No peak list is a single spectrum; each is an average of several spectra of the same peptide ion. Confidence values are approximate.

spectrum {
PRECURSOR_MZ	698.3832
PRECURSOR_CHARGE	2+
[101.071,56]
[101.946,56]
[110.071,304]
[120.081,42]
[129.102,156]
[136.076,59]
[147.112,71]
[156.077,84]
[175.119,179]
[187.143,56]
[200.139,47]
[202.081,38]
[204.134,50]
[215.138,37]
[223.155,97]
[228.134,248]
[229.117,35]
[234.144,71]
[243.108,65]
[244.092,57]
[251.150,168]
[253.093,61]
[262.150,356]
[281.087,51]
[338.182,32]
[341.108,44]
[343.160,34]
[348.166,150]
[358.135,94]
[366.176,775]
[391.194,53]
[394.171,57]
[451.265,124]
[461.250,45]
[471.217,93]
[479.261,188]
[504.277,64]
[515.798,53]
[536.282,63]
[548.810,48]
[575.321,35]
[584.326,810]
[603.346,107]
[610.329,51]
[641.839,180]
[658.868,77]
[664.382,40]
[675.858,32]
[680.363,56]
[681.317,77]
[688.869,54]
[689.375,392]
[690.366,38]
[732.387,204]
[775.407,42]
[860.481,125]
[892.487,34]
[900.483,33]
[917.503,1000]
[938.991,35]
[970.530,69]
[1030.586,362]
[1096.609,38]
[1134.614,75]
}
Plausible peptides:
- LDHLGKEVLESR (99%)
Molecular formula: C60H102N18O20
Monoisotopic mass: 1394.7518 Da
Backbone bonds with an ion: 11 of 11
Order taken from the database: none
Ions assigned: 175.119: y(1), 262.150: y(2), 391.194: y(3), 504.277: y(4), 603.346: y(5), 732.387: y(6), 860.481: y(7), 917.503: y(8), 1030.586: y(9), 515.798: y(9)^2+, 584.326: y(10)^2+, 641.839: y(11)^2+, 229.117: b(2), 366.176: b(3), 479.261: b(4), 536.282: b(5), 664.382: b(6), 892.487: b(8), 1134.614: b(10), 900.483: y(8)-17, 575.321: y(10)-18^2+, 348.166: b(3)-18, 461.250: b(4)-18, 775.407: b(7)-18, 338.182: a(3), 451.265: a(4), 689.375: parent-18^2+, 223.155: internal-HL-28, 251.150: internal-HL, 253.093: internal-DH, 110.071: imm(H)

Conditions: The specimen is from Escherichia coli. Fragmentation was carried out by HCD.